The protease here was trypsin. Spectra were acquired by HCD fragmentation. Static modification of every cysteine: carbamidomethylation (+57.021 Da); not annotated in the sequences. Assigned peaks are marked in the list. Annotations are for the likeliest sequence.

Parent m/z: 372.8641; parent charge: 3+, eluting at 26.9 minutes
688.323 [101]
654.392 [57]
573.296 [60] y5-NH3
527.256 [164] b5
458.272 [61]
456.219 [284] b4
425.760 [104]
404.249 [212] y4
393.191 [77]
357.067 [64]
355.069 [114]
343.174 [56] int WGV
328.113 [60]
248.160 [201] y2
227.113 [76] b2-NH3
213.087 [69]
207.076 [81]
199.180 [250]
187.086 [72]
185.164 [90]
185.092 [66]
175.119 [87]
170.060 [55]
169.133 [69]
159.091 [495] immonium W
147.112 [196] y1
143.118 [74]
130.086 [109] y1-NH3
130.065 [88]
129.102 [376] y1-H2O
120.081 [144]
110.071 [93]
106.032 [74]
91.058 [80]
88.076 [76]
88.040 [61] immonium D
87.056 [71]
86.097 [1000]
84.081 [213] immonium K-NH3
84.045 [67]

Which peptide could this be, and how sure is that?
1. SRPDAWGVTK [99%]